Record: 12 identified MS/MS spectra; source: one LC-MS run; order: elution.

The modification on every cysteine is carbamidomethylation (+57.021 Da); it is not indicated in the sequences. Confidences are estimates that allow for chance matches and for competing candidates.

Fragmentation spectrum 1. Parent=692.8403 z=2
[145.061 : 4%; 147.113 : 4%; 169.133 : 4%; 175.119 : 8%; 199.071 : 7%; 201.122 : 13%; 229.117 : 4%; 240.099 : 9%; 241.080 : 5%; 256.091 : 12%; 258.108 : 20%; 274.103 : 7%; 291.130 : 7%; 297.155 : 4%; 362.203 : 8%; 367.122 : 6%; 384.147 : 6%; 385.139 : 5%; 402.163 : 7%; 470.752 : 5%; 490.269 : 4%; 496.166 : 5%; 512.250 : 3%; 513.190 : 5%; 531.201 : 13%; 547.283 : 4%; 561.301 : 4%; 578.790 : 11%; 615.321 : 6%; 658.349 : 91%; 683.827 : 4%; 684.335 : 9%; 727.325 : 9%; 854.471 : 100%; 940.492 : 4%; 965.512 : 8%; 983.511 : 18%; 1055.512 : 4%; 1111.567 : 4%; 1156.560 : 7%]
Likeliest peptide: GSEQEPVPAQSQK - 99%
Cleavages seen: 9 of 12
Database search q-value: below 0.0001
Peak identities:
m/z 145.061: b2
m/z 147.113: y1
m/z 240.099: EQ-H2O internal
m/z 256.091: b3-H2O
m/z 258.108: EQ internal
m/z 274.103: b3
m/z 297.155: PAQ internal
m/z 362.203: y3
m/z 384.147: b4-H2O
m/z 385.139: b4-NH3
m/z 402.163: b4
m/z 490.269: y4
m/z 513.190: b5-H2O
m/z 531.201: b5
m/z 547.283: y10-H2O(2+)
m/z 561.301: y5
m/z 658.349: y6
m/z 683.827: parent-H2O(2+)
m/z 684.335: parent-NH3(2+)
m/z 727.325: b7
m/z 854.471: y8
m/z 965.512: y9-H2O
m/z 983.511: y9
m/z 1111.567: y10

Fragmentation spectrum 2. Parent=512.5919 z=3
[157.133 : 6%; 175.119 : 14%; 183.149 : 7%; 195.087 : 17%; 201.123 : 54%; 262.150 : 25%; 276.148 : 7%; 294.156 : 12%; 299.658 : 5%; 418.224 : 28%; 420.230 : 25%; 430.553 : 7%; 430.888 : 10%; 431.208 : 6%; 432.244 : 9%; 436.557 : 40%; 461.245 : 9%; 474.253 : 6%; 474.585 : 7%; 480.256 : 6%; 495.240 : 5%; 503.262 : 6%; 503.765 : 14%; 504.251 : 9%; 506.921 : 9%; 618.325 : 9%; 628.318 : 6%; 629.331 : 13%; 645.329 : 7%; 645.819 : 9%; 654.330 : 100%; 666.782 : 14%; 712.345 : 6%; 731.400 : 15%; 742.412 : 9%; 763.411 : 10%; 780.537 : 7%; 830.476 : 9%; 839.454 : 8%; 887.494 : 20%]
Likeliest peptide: DLPGRGEVGGHSQAR - 90%
Cleavages seen: 7 of 14
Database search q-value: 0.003
Peak identities:
m/z 175.119: y1
m/z 201.123: a2
m/z 299.658: y5(2+)
m/z 436.557: y13(3+)
m/z 461.245: y4
m/z 474.253: y14(3+)
m/z 474.585: y14(3+)+i
m/z 506.921: parent-NH3(3+)
m/z 645.329: y13-H2O(2+)
m/z 645.819: b13(2+)
m/z 654.330: y13(2+)
m/z 712.345: y7

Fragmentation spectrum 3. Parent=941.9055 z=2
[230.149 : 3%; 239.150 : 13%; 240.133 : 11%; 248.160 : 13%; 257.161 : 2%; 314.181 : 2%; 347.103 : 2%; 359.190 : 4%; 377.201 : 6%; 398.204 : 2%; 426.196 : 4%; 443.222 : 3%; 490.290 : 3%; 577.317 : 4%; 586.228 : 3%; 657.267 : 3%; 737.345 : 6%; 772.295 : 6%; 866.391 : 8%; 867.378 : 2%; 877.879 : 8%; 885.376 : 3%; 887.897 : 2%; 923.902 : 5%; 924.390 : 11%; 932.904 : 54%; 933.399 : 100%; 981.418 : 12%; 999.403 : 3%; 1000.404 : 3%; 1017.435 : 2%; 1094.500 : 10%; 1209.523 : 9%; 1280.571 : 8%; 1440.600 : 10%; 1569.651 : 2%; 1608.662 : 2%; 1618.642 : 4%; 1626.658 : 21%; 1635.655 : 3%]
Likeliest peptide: QKGECADIDECSLETK - 99%
Cleavages seen: 14 of 15
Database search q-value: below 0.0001
Peak identities:
m/z 230.149: y2-H2O
m/z 239.150: b2-H2O
m/z 240.133: b2-NH3
m/z 248.160: y2
m/z 257.161: b2
m/z 314.181: b3
m/z 347.103: GEC internal
m/z 359.190: y3-H2O
m/z 377.201: y3
m/z 426.196: b4-NH3
m/z 443.222: b4
m/z 490.290: y4
m/z 577.317: y5
m/z 586.228: b5-NH3
m/z 657.267: b6-NH3
m/z 737.345: y6
m/z 772.295: b7-NH3
m/z 866.391: y7
m/z 877.879: y15(2+)
m/z 885.376: b8-NH3
m/z 932.904: parent-H2O(2+)
m/z 933.399: parent-NH3(2+)
m/z 981.418: y8
m/z 1000.404: b9-NH3
m/z 1017.435: b9
m/z 1094.500: y9
m/z 1209.523: y10
m/z 1280.571: y11
m/z 1440.600: y12
m/z 1569.651: y13
m/z 1608.662: y14-H2O
m/z 1618.642: b14-NH3
m/z 1626.658: y14
m/z 1635.655: b14

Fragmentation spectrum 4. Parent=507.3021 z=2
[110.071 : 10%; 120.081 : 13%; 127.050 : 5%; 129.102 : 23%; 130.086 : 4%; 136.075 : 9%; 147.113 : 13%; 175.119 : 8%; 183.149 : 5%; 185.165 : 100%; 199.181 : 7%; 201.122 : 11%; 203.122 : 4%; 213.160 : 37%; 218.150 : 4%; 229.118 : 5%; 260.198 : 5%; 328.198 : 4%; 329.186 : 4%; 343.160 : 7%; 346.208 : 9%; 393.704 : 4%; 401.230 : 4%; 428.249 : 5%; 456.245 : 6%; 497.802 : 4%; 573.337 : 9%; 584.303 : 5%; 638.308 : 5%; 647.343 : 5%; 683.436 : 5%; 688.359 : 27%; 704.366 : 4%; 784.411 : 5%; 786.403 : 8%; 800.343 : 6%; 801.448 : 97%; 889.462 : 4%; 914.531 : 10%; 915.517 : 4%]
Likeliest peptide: VILDNLQAK - 99%
Cleavages seen: 7 of 8
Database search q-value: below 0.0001
Peak identities:
m/z 129.102: y1-H2O
m/z 130.086: y1-NH3
m/z 147.113: y1
m/z 185.165: a2
m/z 201.122: y2-NH3
m/z 213.160: b2
m/z 218.150: y2
m/z 229.118: LD internal
m/z 328.198: y3-H2O
m/z 329.186: y3-NH3
m/z 343.160: LDN internal
m/z 346.208: y3
m/z 401.230: y7(2+)
m/z 456.245: ILDN internal
m/z 573.337: y5
m/z 688.359: y6
m/z 801.448: y7
m/z 914.531: y8

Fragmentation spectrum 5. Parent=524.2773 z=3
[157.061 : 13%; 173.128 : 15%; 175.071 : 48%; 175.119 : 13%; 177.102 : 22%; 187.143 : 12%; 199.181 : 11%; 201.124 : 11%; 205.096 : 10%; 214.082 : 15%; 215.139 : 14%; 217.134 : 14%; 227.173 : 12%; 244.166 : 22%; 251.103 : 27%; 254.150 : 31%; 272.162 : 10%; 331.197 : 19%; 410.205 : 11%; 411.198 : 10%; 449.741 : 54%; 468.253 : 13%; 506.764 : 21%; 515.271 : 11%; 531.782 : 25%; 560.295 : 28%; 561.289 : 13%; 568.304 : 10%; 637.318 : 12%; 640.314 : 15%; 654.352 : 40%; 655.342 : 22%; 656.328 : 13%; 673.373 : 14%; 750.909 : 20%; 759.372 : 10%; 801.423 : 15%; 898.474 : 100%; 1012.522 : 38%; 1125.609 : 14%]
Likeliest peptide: SSGTLLNPFSVHSPK - 99%
Cleavages seen: 9 of 14
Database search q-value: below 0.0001
Peak identities:
m/z 157.061: b2-H2O
m/z 175.071: b2
m/z 187.143: TL-CO internal
m/z 214.082: b3-H2O
m/z 215.139: TL internal
m/z 244.166: y2
m/z 254.150: GTL-H2O internal
m/z 272.162: GTL internal
m/z 331.197: y3
m/z 411.198: SVHS internal
m/z 449.741: y8(2+)
m/z 468.253: y4
m/z 506.764: y9(2+)
m/z 654.352: y6
m/z 655.342: b7-H2O
m/z 656.328: b7-NH3
m/z 801.423: y7
m/z 898.474: y8
m/z 1012.522: y9
m/z 1125.609: y10

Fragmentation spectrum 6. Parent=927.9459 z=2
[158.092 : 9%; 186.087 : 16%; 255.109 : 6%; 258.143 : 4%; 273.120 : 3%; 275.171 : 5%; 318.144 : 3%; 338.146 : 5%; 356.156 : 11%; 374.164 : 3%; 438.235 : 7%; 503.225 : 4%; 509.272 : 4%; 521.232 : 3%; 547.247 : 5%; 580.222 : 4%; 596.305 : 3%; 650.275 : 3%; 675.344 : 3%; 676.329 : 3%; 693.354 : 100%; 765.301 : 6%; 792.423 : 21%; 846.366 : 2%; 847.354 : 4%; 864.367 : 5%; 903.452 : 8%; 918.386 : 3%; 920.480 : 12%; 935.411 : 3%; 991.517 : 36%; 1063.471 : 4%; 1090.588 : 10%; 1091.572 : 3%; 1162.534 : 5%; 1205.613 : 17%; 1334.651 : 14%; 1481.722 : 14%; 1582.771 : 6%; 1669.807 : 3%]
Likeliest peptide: NASTFEDVAQVPSAYQK - 99%
Cleavages seen: 14 of 16
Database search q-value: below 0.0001
Peak identities:
m/z 158.092: a2
m/z 186.087: b2
m/z 255.109: b3-H2O
m/z 258.143: y2-NH3
m/z 273.120: b3
m/z 275.171: y2
m/z 356.156: b4-H2O
m/z 374.164: b4
m/z 438.235: y3
m/z 503.225: b5-H2O
m/z 509.272: y4
m/z 521.232: b5
m/z 547.247: PSAYQ internal
m/z 596.305: y5
m/z 650.275: b6
m/z 675.344: y6-H2O
m/z 676.329: y6-NH3
m/z 693.354: y6
m/z 765.301: b7
m/z 792.423: y7
m/z 846.366: b8-H2O
m/z 847.354: b8-NH3
m/z 864.367: b8
m/z 903.452: y8-NH3
m/z 918.386: b9-NH3
m/z 920.480: y8
m/z 935.411: b9
m/z 991.517: y9
m/z 1063.471: b10
m/z 1090.588: y10
m/z 1162.534: b11
m/z 1205.613: y11
m/z 1334.651: y12
m/z 1481.722: y13
m/z 1582.771: y14
m/z 1669.807: y15

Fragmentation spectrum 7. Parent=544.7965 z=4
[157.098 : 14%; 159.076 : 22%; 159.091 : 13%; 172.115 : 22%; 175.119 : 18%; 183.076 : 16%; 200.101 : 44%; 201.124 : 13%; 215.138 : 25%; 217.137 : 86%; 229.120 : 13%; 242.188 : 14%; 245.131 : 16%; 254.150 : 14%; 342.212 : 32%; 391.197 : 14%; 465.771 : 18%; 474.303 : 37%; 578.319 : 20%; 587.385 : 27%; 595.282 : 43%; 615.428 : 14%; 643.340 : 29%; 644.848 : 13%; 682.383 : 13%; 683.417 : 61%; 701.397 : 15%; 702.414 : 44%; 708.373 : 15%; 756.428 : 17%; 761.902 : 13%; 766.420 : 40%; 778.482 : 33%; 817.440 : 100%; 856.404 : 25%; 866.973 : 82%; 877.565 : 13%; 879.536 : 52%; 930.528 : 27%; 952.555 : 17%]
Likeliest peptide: MLAQPLKDSDAEVYNIIKK - 90%
Cleavages seen: 7 of 18
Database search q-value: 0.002
Peak identities:
m/z 217.137: a2
m/z 245.131: b2
m/z 391.197: YNI internal
m/z 578.319: y15(3+)
m/z 615.428: y5
m/z 682.383: y18(3+)
m/z 761.902: y13(2+)
m/z 778.482: y6
m/z 866.973: y15(2+)
m/z 877.565: y7
Likely also present: TKDGQILPVPNVVVR, 3+, precursor 545.66. Ions: y1 175.119, b6 643.340, y6 683.417, b7 756.428, y8 879.536

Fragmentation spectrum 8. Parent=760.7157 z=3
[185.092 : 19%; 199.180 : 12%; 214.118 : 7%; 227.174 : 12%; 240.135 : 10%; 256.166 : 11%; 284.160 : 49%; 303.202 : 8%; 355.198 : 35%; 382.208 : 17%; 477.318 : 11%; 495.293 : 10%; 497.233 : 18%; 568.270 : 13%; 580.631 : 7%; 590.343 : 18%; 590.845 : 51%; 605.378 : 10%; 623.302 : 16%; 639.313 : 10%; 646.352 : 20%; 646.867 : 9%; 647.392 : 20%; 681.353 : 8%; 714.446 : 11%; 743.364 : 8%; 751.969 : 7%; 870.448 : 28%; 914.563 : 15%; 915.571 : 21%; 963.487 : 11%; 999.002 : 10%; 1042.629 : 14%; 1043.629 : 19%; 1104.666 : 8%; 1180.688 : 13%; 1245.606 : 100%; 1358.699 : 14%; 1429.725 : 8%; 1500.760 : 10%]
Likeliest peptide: (ac)-AAVAADPAAAAIPASAEEKETQR - 90%
Cleavages seen: 8 of 22
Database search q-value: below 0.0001
Peak identities:
m/z 185.092: b2
m/z 214.118: AAA internal
m/z 240.135: PAA internal
m/z 256.166: a3
m/z 284.160: b3
m/z 355.198: b4
m/z 382.208: PAAAA internal
m/z 495.293: PAAAAI internal
m/z 623.302: y11(2+)
m/z 870.448: y17(2+)
m/z 963.487: y19(2+)
m/z 999.002: y20(2+)
m/z 1245.606: y11
m/z 1358.699: y12
m/z 1429.725: y13
m/z 1500.760: y14

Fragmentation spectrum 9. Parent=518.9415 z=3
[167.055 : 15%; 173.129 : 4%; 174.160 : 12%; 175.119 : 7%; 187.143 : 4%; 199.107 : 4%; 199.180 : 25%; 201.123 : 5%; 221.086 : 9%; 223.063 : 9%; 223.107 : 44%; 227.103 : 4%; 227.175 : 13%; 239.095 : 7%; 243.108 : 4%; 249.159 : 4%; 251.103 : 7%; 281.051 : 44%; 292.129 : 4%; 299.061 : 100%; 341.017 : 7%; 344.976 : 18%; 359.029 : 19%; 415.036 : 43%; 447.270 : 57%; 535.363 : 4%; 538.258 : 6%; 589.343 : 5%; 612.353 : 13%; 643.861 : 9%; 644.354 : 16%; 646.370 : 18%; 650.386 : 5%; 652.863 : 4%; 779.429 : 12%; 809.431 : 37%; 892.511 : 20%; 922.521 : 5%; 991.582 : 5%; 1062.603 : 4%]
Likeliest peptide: SYQNAVLEDIFKK - 99%
Cleavages seen: 6 of 12
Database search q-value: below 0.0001
Peak identities:
m/z 223.107: a2
m/z 251.103: b2
m/z 535.363: y4
m/z 643.861: y11-H2O(2+)
m/z 644.354: y11-NH3(2+)
m/z 650.386: y5
m/z 652.863: y11(2+)
m/z 779.429: y6
m/z 892.511: y7
m/z 991.582: y8

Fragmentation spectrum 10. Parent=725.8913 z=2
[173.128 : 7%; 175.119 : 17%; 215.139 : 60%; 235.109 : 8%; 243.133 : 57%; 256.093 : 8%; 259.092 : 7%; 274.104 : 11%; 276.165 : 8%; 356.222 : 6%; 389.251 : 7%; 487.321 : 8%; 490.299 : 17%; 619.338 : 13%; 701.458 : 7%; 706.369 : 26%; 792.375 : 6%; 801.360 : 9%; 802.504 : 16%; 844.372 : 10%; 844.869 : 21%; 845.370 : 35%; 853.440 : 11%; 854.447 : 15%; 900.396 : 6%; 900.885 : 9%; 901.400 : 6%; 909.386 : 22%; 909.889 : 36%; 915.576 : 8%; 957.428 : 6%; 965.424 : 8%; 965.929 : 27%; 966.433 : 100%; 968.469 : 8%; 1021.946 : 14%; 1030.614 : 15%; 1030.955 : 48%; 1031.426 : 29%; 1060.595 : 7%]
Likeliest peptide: DGTFDLTTILQVK - 90%
Cleavages seen: 6 of 12
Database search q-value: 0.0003
Peak identities:
m/z 256.093: b3-H2O
m/z 274.104: b3
m/z 487.321: y4
m/z 701.458: y6
m/z 802.504: y7
m/z 915.576: y8
m/z 1030.614: y9

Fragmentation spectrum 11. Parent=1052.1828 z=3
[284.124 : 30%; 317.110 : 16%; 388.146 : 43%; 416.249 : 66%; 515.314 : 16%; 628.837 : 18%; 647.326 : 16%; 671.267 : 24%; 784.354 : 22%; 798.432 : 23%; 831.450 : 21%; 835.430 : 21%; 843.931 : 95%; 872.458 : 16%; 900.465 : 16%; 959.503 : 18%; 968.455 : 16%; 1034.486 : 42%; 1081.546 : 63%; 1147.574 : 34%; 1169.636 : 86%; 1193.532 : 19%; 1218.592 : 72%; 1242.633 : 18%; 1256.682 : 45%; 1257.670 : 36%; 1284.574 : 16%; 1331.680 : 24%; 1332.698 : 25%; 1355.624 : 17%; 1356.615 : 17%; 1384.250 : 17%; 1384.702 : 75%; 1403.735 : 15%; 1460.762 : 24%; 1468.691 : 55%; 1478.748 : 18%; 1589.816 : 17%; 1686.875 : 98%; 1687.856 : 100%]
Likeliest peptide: AGGSDPGEGEEGKIALPEGFSPIQALEELEK - 90%
Cleavages seen: 13 of 30
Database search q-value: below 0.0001
Peak identities:
m/z 284.124: PGE internal
m/z 317.110: GGSD internal
m/z 388.146: b5
m/z 628.837: y11(2+)
m/z 647.326: y5
m/z 671.267: b8
m/z 831.450: y7
m/z 835.430: y15-NH3(2+)
m/z 843.931: y15(2+)
m/z 900.465: y16(2+)
m/z 959.503: y8
m/z 1169.636: y10
m/z 1242.633: y23(2+)
m/z 1256.682: y11
m/z 1284.574: b14
m/z 1355.624: b15
m/z 1403.735: y12
m/z 1460.762: y13
m/z 1468.691: b16
m/z 1589.816: y14
m/z 1686.875: y15

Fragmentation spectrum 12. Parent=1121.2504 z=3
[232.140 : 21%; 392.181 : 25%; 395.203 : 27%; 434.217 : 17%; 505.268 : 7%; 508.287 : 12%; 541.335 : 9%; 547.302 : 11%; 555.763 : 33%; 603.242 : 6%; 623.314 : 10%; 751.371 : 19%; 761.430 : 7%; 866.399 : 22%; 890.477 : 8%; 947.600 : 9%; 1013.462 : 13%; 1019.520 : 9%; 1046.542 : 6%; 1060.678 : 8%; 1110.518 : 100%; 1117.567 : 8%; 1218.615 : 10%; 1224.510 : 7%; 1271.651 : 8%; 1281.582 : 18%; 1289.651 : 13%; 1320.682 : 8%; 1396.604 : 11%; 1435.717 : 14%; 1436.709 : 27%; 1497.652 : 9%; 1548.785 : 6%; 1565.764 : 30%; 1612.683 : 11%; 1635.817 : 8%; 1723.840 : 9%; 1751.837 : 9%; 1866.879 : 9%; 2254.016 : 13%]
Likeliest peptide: AILKDPPVILYDEATSSLDSITEETILGAMR - 90%
Cleavages seen: 12 of 30
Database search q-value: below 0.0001
Peak identities:
m/z 434.217: y4
m/z 541.335: b5
m/z 547.302: y5
m/z 761.430: y7
m/z 890.477: y8
m/z 947.600: b9
m/z 1019.520: y9
m/z 1060.678: b10
m/z 1320.682: y12
m/z 1435.717: y13
m/z 1548.785: y14
m/z 1635.817: y15
Likely also present: DLYLASVFHATAFEWDTDGNPFDQDIYGR, 3+, precursor 1121.84. Ions: y2 232.140, b3 392.181, y3 395.203, b4 505.268, y4 508.287, y5 623.314, y6 751.371, y7 866.399, y8 1013.462, y9 1110.518, b10 1117.567, b11 1218.615, y11 1281.582, b12 1289.651, y13 1497.652, b14 1565.764, y14 1612.683, b15 1751.837, b16 1866.879, b20 2254.016

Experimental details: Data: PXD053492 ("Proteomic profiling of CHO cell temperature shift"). The sample was taken from Cricetulus griseus. Recorded for this sample: strain: CHO-K1 (monoclonal antibody producing); material: cells; medium: SFM-II; treatment: 37 °C (no shift). The digesting enzyme was trypsin. Spectra were acquired by HCD fragmentation; the instrument was Orbitrap Eclipse.